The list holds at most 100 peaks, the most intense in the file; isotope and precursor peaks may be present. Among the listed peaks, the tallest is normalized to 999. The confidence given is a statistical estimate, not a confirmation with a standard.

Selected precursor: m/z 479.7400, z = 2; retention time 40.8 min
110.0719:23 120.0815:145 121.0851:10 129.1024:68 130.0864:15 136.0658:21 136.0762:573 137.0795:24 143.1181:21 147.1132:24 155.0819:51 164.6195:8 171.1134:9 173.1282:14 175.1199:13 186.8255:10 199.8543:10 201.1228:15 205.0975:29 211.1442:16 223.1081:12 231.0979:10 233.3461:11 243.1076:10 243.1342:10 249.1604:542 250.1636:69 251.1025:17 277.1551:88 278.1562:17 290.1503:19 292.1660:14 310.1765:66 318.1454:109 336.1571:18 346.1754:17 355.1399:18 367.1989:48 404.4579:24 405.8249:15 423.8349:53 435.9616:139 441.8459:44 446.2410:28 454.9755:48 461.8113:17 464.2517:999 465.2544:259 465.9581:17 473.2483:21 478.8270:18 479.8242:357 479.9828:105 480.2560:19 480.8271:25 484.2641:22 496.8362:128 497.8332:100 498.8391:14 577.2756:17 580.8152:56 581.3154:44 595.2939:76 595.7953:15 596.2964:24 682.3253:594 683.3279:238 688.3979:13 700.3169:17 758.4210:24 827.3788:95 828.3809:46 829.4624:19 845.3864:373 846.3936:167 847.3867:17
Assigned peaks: 129.10 is y(1)-18, 130.09 is y(1)-17, 136.08 is imm(Y), 137.08 is imm(Y) M+1, 147.11 is y(1), 155.08 is internal PG, 223.11 is internal YS-28, 249.16 is a(2), 250.16 is a(2) M+1, 251.10 is internal YS, 277.16 is b(2), 278.16 is b(2) M+1, 292.17 is y(2)-18, 310.18 is y(2), 318.15 is internal PGY, 346.18 is b(3)-18, 367.20 is y(3), 446.24 is y(4)-18, 464.25 is y(4), 465.25 is y(4) M+1, 595.29 is y(5), 596.30 is y(5) M+1, 682.33 is y(6), 683.33 is y(6) M+1, 827.38 is y(7)-18, 828.38 is y(7)-18 M+1, 845.39 is y(7), 846.39 is y(7) M+1
Top candidate: IYSMPGYK, probability 99%
Matched intensity: 72% | Taxon: Homo sapiens | Order not fixed by the main ion series: none

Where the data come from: The sample was obtained from Homo sapiens. Fragmentation = HCD.